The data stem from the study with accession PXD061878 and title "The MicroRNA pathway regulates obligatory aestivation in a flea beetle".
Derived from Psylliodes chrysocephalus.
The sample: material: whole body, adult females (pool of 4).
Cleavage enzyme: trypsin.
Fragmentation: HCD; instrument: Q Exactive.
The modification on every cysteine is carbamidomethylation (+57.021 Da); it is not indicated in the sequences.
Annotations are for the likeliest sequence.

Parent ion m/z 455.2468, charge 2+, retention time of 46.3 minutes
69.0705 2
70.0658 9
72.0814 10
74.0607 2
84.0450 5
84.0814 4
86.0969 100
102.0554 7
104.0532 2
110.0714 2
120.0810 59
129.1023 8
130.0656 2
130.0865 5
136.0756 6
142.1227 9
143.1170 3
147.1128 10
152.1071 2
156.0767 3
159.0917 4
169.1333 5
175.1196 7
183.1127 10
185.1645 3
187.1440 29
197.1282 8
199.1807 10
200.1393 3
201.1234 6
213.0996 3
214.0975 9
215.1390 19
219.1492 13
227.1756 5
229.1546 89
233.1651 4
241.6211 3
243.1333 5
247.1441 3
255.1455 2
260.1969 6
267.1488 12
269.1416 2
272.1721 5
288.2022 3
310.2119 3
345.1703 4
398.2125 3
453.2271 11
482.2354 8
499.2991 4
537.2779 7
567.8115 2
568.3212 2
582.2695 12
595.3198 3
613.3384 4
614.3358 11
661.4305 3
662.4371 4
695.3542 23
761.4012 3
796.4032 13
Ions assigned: immonium L/I (86.10); immonium F (120.08); a2+ (187.14); y5+ (695.35); b2+ (215.14); y6+ (796.40); y4+ (582.27); y3+ (453.23); b2-H2O+ (197.13); y1+ (175.12); immonium E (102.06); LE internal (243.13); immonium E-H2O (84.05); b3-H2O+ (310.21); immonium T (74.06); immonium M (104.05)
Proposed peptide: ITLEFMR
Confidence in the match: high
PTMs: none; Elemental formula: C41H68N10O11S; Monoisotopic mass: 908.4790 Da; Error: +0.1 ppm; Explained intensity: 48%; From protein: Proline dehydrogenase (PSYICH_LOCUS14308, A0A9P0D8L2); Residues: 406-412; Protein's organism: Psylliodes chrysocephalus; Measured neutral mass: 908.479 Da; Order taken from the database: F5-M6